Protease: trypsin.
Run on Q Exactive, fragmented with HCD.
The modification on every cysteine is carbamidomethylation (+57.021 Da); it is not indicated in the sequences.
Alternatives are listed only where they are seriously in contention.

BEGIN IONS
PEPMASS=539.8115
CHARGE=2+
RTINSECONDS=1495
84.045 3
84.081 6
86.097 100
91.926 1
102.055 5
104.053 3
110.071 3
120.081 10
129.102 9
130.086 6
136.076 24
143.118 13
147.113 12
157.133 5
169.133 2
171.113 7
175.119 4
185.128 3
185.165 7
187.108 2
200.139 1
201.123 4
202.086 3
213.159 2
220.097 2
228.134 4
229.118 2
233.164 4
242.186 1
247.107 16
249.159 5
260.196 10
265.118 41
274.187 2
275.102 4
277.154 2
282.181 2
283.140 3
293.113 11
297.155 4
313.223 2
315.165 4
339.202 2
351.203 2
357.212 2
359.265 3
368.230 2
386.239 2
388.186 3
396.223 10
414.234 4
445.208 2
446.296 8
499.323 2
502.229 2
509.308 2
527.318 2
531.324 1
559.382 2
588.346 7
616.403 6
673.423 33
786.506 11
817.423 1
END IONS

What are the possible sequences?
EYLGGISVIK
Estimated probability: 99%

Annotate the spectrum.
84.045: immonium E-18, 84.081: immonium K-17, 86.097: immonium L/I, 102.055: a1, 129.102: y1-18, 130.086: y1-17, 136.076: immonium Y, 143.118: internal LG-28, 147.113: y1, 171.113: internal LG, 185.165: internal VI-28, 187.108: internal SV, 201.123: internal IS, 213.159: internal VI, 228.134: internal LGG, 242.186: y2-18, 249.159: internal YL-28, 260.196: y2, 265.118: a2, 275.102: b2-18, 277.154: internal YL, 293.113: b2, 315.165: internal GGIS, 357.212: internal GISV, 359.265: y3, 388.186: b3-18, 445.208: b4-18, 446.296: y4, 502.229: b5-18, 559.382: y5, 616.403: y6, 673.423: y7, 786.506: y8